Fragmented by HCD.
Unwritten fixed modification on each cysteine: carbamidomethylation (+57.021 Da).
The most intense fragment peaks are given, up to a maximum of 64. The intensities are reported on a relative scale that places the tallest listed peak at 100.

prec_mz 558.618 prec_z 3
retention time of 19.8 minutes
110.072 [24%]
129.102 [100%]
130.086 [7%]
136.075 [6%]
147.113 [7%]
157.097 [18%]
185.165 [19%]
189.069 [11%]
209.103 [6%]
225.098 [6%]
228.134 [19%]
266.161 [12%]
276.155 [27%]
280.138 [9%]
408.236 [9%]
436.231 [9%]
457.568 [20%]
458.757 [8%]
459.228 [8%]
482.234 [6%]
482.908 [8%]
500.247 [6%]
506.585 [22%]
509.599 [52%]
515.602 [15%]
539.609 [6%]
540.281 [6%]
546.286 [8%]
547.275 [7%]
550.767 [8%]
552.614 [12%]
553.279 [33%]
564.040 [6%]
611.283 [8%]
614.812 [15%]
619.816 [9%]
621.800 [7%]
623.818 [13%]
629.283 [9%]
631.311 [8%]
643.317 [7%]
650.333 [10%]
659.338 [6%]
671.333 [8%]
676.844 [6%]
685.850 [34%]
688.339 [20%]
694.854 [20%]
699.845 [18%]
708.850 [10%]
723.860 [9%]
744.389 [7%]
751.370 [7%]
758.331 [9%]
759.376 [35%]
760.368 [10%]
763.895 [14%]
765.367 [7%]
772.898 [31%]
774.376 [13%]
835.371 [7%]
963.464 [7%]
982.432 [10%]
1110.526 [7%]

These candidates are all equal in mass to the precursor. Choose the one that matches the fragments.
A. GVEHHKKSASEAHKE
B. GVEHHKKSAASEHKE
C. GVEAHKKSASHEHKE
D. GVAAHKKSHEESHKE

D, namely GVAAHKKSHEESHKE. Series b and y, matched ions: 8 for A, 9 for B, 8 for C and 17 for D.

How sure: 99%
Peak assignments:
276.155: y2
500.247: y4
629.283: y5
758.331: y6
982.432: y8
1110.526: y9
619.816: y10^2
688.339: y11^2
723.860: y12^2
482.908: y12^3
759.376: y13^2
506.585: y13^3
539.609: y14^3
157.097: b2
228.134: b3
436.231: b5
458.757: b9^2
631.311: b12^2
699.845: b13^2
763.895: b14^2
482.234: y4-18
611.283: y5-18
129.102: a2
408.236: a5
552.614: prec-18^3
209.103: internal AH
225.098: internal SH
266.161: internal HK
280.138: internal AAH
110.072: immonium H